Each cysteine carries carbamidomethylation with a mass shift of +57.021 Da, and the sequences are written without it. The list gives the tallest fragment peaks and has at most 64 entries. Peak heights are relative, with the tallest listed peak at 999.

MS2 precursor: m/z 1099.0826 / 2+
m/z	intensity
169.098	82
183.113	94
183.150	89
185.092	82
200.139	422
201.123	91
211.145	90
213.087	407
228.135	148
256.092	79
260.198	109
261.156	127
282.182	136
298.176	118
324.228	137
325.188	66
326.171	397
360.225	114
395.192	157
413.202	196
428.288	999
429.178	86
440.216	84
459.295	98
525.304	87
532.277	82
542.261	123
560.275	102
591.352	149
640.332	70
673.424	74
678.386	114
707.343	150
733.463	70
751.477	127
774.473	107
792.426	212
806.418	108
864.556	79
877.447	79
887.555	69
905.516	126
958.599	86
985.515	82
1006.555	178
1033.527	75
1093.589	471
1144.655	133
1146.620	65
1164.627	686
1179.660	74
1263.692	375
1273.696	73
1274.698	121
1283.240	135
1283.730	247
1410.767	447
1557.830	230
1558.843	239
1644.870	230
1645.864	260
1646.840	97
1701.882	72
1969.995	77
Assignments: 428.29 y4, 1164.63 y11, 1093.59 y10, 1410.77 y13, 200.14 a2, 213.09 int. PD, 326.17 int. LPD, 1263.69 y12, 1645.86 y15 iso1, 1558.84 y14 iso1, 1644.87 y15, 1557.83 y14, 792.43 y7, 413.20 int. PDLS, 1006.56 y9, 707.34 int. PDLSFF, 591.35 y5, 228.14 b2, 282.18 int. PAL, 905.52 y8, 678.39 y6, 260.20 y2, 560.28 int. PDLSF, 183.11 int. LS-H2O, 201.12 int. LS, 211.15 int. LP, 183.15 int. LP-CO, 440.22 b4, 985.52 y18++, 169.10 int. PA, 185.09 int. PD-CO, 1033.53 b9, 640.33 b6, 325.19 b3, 1146.62 y11-H2O
ID: NLPDLSFFVASTLNSYPALK
ID confidence: firm, 99%
Mods: none | Bond coverage: 16 of 19

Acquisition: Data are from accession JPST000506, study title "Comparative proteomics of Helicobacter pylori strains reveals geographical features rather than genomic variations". Experimental condition: organism: Helicobacter pylori. enzyme=trypsin.